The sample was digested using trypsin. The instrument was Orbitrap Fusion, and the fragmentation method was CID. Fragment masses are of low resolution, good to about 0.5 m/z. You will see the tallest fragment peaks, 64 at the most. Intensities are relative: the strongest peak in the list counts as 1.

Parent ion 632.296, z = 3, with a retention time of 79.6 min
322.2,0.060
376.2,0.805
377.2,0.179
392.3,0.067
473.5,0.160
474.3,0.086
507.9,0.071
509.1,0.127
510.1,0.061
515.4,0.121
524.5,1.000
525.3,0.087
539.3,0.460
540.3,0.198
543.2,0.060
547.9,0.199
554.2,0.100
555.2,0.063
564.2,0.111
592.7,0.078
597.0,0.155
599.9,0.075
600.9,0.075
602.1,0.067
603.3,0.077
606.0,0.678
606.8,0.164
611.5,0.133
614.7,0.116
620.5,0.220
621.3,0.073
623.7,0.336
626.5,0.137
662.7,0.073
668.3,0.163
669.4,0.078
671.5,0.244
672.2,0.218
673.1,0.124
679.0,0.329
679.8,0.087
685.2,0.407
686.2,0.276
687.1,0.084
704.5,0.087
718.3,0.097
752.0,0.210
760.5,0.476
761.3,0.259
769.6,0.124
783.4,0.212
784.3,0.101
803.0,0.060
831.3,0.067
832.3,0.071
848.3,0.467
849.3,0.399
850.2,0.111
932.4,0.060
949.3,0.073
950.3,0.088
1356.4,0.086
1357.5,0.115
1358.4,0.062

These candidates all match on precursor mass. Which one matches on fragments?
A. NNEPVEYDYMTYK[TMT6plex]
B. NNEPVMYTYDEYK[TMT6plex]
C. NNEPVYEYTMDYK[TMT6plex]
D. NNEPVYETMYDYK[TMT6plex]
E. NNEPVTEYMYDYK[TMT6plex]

Select B (NNEPVMYTYDEYK[TMT6plex]).

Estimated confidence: secure
Annotation: 376.2 y1; 539.3 y2; 668.3 y3; 783.4 y4; 392.3 y4²⁺; 524.5 y6²⁺; 606.0 y7²⁺; 671.5 y8²⁺; 769.6 y10²⁺; 554.2 b5; 685.2 b6; 848.3 b7; 949.3 b8; 614.7 b10²⁺; 1356.4 b11; 679.0 b11²⁺; 760.5 b12²⁺; 515.4 y6-H2O²⁺; 597.0 y7-H2O²⁺; 831.3 b7-NH3; 932.4 b8-NH3; 626.5 prec-H2O³⁺; 377.2 y1 iso1; 540.3 y2 iso1; 669.4 y3 iso1; 784.3 y4 iso1